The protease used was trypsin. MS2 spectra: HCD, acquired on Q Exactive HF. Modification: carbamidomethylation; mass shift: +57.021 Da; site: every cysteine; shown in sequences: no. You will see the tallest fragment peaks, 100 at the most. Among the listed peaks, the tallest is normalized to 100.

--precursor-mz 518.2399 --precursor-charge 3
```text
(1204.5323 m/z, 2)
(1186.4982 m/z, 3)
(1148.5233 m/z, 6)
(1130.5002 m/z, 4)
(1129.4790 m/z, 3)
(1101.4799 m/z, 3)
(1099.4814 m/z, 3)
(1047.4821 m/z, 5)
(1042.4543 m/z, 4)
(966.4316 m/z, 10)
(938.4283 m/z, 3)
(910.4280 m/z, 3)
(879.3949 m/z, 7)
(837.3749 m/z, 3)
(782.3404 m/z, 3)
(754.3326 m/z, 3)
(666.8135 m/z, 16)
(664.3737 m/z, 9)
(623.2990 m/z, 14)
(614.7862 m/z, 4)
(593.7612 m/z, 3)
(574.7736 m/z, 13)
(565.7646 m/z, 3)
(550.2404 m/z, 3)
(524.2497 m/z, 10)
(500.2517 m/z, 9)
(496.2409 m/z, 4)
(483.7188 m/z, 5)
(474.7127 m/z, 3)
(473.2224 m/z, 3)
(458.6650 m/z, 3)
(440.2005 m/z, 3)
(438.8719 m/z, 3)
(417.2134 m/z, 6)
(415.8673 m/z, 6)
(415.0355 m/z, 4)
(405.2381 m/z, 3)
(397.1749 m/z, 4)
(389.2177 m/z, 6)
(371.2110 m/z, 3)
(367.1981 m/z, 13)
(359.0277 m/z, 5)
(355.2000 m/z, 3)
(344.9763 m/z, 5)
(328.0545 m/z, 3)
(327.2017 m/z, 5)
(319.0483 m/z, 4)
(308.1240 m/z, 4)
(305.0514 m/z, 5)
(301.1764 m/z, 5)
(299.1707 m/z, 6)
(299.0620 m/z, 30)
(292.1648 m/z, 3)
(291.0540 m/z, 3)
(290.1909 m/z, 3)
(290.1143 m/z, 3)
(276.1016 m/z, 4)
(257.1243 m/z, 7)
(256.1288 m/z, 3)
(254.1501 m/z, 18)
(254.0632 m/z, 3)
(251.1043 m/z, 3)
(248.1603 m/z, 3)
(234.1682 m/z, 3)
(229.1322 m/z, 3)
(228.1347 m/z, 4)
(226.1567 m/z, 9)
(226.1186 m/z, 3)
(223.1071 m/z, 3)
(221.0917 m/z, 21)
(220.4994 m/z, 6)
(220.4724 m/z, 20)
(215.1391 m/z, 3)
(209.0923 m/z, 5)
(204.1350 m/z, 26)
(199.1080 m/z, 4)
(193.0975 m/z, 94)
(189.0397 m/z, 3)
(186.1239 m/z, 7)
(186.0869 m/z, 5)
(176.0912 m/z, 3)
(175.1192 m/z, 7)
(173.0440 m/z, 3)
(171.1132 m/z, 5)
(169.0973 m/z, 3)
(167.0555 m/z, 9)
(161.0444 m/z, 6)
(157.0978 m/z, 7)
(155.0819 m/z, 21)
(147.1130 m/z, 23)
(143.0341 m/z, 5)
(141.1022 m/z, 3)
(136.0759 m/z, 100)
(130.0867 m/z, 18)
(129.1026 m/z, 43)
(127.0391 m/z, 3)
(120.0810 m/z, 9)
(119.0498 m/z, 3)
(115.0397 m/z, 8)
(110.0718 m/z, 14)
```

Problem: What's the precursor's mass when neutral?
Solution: The neutral mass is 1551.698 Da, from (m/z − 1.00728) × 3.

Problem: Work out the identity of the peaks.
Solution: 147.11 = y1, 204.14 = y2, 367.20 = y3, 496.24 = y4, 754.33 = y6, 910.43 = y7, 1047.48 = y8, 524.25 = y8++, 1148.52 = y9, 574.77 = y9++, 623.30 = y10++, 415.87 = y10+++, 666.81 = y11++, 221.09 = b2, 308.12 = b3, 1186.50 = b10, 593.76 = b10++, 129.10 = y1-H2O, 130.09 = y1-NH3, 186.12 = y2-H2O, 565.76 = y9-H2O++, 614.79 = y10-NH3++, 290.11 = b3-H2O, 193.10 = a2, 171.11 = PT-CO internal, 199.11 = PT internal, 223.11 = YS-CO internal, 251.10 = YS internal, 110.07 = immonium H, 136.08 = immonium Y

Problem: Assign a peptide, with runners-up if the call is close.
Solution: GYSPTHREEEYGK [confident]